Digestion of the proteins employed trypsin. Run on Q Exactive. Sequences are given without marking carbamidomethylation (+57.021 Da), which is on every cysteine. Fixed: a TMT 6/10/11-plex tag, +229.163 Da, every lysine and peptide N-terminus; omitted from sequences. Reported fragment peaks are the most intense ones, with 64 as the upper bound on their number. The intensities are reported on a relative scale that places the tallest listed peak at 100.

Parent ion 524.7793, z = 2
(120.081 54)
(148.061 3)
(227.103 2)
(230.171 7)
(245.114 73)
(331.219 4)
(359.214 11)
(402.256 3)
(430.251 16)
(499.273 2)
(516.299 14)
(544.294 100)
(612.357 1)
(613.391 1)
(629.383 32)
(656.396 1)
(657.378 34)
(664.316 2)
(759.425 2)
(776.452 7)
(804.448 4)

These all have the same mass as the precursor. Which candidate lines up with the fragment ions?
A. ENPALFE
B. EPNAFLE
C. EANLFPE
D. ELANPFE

Selected: C, EANLFPE.

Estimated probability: 0.99
Annotation: 148.061 [y1+]; 245.114 [y2+]; 359.214 [b1+]; 430.251 [b2+]; 544.294 [b3+]; 657.378 [b4+]; 804.448 [b5+]; 227.103 [y2-H2O+]; 331.219 [a1+]; 402.256 [a2+]; 516.299 [a3+]; 629.383 [a4+]; 776.452 [a5+]; 120.081 [imm. F]; 230.171 [cleaved tag]